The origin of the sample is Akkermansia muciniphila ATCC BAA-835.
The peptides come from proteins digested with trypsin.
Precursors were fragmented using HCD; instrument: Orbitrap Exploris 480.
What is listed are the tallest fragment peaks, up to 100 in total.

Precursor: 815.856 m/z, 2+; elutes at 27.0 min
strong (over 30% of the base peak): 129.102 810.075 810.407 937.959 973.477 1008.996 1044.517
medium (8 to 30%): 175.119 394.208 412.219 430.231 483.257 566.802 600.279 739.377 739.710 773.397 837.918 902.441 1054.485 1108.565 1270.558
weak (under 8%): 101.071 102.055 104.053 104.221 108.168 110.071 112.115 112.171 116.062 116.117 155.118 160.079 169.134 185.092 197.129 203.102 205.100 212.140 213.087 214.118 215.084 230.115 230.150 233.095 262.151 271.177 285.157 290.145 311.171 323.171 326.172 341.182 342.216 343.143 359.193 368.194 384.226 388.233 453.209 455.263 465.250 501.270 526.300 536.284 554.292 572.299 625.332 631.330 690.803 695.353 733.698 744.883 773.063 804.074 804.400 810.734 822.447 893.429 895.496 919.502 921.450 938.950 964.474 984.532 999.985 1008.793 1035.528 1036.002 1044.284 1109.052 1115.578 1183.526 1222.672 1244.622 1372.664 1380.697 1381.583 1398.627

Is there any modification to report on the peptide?
No modification to report.

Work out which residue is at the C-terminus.
R, that is, arginine.

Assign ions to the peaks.
175.119 = y1 | 290.145 = y2 | 453.209 = y3 | 600.279 = y4 | 810.407 = y6 | 1054.485 = y8 | 1183.526 = y9 | 1270.558 = y10 | 1398.627 = y11 | 233.095 = b2 | 695.353 = y5-H2O | 921.450 = y7-H2O | 1381.583 = y11-NH3 | 690.803 = y11-H2O²⁺ | 215.084 = b2-H2O | 343.143 = b3-H2O | 205.100 = a2 | 101.071 = imm(Q) | 102.055 = imm(E) | 104.053 = imm(M)

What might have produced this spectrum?
MTQSEDEPIFYDR - 0.99

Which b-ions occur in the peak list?
b2.